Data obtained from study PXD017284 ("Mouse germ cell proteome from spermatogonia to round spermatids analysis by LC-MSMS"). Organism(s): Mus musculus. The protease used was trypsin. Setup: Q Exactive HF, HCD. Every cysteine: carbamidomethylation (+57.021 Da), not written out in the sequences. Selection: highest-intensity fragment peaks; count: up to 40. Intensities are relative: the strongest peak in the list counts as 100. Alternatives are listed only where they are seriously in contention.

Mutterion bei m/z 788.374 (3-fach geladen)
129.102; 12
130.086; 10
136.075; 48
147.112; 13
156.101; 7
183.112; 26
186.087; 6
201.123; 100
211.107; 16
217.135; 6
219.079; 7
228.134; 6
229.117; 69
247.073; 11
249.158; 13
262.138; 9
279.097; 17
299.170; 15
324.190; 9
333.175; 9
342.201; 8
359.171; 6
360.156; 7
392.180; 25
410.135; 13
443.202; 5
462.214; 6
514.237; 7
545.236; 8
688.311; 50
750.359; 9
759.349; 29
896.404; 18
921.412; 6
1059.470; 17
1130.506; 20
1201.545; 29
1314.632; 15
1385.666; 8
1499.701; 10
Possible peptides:
1. EVIYDMLNALAAYHAPEEADK 0.99
Formula: C105H159N25O35S
Calculated mass: 2362.1151 Da
Intensity explained: 91%
Bond coverage: 15 of 20
Precursor neutral mass: 2362.100 Da
Assigned peaks:
129.102; 12 [y1-H2O]
130.086; 10 [y1-NH3]
136.075; 48 [Imm-Y]
147.112; 13 [y1]
156.101; 7 [?]
183.112; 26 [?]
186.087; 6 [int. NA]
201.123; 100 [a2]
211.107; 16 [b2-H2O]
217.135; 6 [?]
219.079; 7 [int. DM-CO]
228.134; 6 [int. LN]
229.117; 69 [b2]
247.073; 11 [int. DM]
249.158; 13 [?]
262.138; 9 [y2]
279.097; 17 [int. YD]
299.170; 15 [int. LNA]
324.190; 9 [b3-H2O]
333.175; 9 [y3]
342.201; 8 [b3]
359.171; 6 [int. MLN]
360.156; 7 [int. DML]
392.180; 25 [int. IYD]
410.135; 13 [int. YDM]
443.202; 5 [int. AAYH]
462.214; 6 [y4]
514.237; 7 [?]
545.236; 8 [?]
688.311; 50 [y6]
750.359; 9 [y14++]
759.349; 29 [y7]
896.404; 18 [y8]
921.412; 6 [y17-NH3++]
1059.470; 17 [y9]
1130.506; 20 [y10]
1201.545; 29 [y11]
1314.632; 15 [y12]
1385.666; 8 [y13]
1499.701; 10 [y14]